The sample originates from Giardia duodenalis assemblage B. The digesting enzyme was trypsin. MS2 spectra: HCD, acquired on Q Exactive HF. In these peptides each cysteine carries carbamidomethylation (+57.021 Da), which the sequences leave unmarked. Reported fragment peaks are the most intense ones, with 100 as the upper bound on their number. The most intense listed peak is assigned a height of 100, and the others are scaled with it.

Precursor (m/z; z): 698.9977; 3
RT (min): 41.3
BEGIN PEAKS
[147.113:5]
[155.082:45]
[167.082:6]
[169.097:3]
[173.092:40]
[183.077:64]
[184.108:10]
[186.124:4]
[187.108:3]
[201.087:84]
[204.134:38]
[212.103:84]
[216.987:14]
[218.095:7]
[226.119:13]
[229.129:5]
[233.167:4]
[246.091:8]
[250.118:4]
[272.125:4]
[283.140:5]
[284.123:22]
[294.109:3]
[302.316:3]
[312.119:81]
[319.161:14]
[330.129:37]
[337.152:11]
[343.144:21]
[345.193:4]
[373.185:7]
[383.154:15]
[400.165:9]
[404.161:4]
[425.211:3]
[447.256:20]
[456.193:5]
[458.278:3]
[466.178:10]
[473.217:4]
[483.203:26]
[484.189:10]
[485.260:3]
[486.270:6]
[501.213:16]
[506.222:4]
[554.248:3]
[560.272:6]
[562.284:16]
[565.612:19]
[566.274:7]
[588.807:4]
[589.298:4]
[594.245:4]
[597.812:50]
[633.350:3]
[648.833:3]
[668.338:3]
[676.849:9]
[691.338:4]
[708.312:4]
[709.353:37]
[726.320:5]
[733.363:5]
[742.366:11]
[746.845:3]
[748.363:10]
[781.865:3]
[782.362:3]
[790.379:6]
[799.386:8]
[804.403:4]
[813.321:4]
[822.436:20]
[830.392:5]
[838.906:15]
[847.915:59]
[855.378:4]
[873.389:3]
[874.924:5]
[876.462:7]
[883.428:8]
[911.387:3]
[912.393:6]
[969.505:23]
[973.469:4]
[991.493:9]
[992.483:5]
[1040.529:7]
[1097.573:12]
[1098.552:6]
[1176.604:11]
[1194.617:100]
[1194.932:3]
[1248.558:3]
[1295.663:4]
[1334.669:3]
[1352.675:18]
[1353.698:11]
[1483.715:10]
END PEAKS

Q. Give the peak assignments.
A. 1194.617 y11 | 201.087 b2 | 212.103 int(PN) | 312.119 b3-H2O | 183.077 b2-H2O | 847.915 y16^2 | 597.812 y11^2 | 155.082 int(PG) | 173.092 a2 | 204.134 y2 | 330.129 b3 | 709.353 y6 | 969.505 y8 | 343.144 int(PNM) | 822.436 y7 | 447.256 y4 | 1352.675 y13 | 562.284 y5 | 501.213 int(PNMGT) | 838.906 y16-H2O^2 | 383.154 b4-H2O | 319.161 y3 | 226.119 int(PGA) | 1097.573 y10 | 742.366 y14^2 | 1176.604 y11-H2O | 184.108 int(PN-CO) | 1483.715 y14 | 676.849 y13^2 | 400.165 int(PNMG) | 883.428 y17^2 | 799.386 y15^2 | 246.091 int(NM) | 373.185 int(PGAF) | 218.095 int(NM-CO) | 790.379 y15-H2O^2 | 486.270 int(PGAFL) | 874.924 y17-NH3^2 | 283.140 int(APN) | 733.363 y14-H2O^2 | 147.113 y1 | 1295.663 y12 | 691.338 y6-H2O | 404.161 int(NMGT) | 588.807 y11-H2O^2 | 186.124 y2-H2O | 506.222 int(FDKD) | 589.298 y11-NH3^2 | 272.125 int(AEA) | 668.338 y13-NH3^2 | 1334.669 y13-H2O | 169.097 int(AP) | 485.260 y8^2 | 187.108 y2-NH3

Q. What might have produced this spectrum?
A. EAEAPNMGTPGAFLFDKDGK (prob. 0.99)

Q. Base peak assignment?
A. Peak at m/z 1194.617, assigned y11: the last 11 residues (PGAFLFDKDGK), charge 1+.

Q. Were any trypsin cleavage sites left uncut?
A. The count is 1, after K17.

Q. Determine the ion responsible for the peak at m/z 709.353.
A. m/z 709.353, ion y6, the last 6 residues (FDKDGK), charge 1+.

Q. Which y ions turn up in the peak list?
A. y1, y2, y3, y4, y5, y6, y7, y8, y10, y11, y12, y13, y14, y15, y16 and y17.